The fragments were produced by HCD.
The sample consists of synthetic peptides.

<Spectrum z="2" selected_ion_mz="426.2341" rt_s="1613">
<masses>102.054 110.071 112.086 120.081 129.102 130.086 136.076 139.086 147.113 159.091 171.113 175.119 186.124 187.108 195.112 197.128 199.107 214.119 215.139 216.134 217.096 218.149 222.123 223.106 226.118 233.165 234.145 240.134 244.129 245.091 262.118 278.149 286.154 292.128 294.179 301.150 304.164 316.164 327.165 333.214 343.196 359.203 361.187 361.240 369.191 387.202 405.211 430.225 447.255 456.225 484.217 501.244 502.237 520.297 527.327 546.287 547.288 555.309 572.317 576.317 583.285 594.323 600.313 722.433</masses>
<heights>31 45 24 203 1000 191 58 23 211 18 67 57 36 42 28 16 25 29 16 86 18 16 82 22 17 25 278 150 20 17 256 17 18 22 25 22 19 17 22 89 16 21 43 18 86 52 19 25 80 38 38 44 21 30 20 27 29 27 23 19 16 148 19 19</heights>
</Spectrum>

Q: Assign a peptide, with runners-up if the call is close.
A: EKFNVSK, 99%

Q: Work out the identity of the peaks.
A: 102.054 a(1) | 120.081 F immonium | 129.102 y(1)-H2O | 130.086 y(1)-NH3 | 147.113 y(1) | 186.124 int(NV-CO) | 187.108 int(VS) | 214.119 int(NV) | 216.134 y(2)-H2O | 234.145 y(2) | 240.134 b(2)-H2O | 262.118 int(FN) | 301.150 b(5)-NH3 2+ | 333.214 y(3) | 361.187 int(FNV) | 387.202 b(3)-H2O | 405.211 b(3) | 430.225 y(4)-NH3 | 447.255 y(4) | 501.244 b(4)-H2O | 576.317 y(5)-H2O | 594.323 y(5) | 600.313 b(5)-H2O

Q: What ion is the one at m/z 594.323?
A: The signal at m/z 594.323 corresponds to y(5), namely the last 5 residues (FNVSK), charge 1+.

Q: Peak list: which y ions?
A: y1, y2, y3, y4 and y5.

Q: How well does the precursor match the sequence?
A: The mass error is -1.4 ppm, as the calculated m/z is 426.2347.

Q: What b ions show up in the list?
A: b3.